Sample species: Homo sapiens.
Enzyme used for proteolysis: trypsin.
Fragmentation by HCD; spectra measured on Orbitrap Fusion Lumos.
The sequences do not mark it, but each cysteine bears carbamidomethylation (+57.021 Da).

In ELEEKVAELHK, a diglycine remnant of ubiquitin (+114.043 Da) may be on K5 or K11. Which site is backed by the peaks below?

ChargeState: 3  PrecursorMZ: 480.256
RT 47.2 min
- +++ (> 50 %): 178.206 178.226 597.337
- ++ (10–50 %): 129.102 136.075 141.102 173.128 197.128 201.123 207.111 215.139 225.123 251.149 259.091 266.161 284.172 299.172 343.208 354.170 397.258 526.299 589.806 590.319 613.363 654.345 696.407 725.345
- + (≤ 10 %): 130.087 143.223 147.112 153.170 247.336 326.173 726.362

Modification site K5, peptide ELEEK(gg)VAELHK. y4 at 526.299, y5 at 597.337 and y6 at 696.407 can be matched with the modification on K5, but not with it on K11.

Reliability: very high
Interpreted peaks:
mz,ion
129.102,y1-18
130.087,y1-17
147.112,y1
215.139,a2
225.123,b2-18
266.161,y2-18
284.172,y2
299.172,y5^2+
354.170,b3-18
397.258,y3
526.299,y4
589.806,y9-18^2+
597.337,y5
696.407,y6
725.345,b5-18